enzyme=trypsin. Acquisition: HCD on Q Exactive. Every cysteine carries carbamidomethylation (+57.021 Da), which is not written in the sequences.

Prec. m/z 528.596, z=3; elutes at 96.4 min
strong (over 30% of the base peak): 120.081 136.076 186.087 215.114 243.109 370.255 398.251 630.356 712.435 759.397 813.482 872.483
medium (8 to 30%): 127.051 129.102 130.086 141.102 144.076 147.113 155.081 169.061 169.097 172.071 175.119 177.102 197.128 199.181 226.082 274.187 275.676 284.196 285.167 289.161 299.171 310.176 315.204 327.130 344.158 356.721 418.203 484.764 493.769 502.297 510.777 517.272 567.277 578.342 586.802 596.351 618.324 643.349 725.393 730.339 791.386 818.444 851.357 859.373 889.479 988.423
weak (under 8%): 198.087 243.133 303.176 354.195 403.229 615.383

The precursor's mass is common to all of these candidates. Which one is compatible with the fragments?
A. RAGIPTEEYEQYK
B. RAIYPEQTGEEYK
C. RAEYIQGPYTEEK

A, RAGIPTEEYEQYK. b and y ions that find a matching peak: 9 for A, 2 for B and 1 for C.

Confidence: high, 99%
Fragment matches: 398.251 b4 | 136.076 imm Y | 370.255 a4 | 730.339 y5 | 129.102 y1-H2O | 147.113 y1 | 578.342 b6-H2O | 567.277 y4 | 596.351 b6 | 310.176 y2 | 725.393 b7 | 988.423 y7 | 285.167 b3 | 130.086 y1-NH3 | 354.195 b7-H2O^2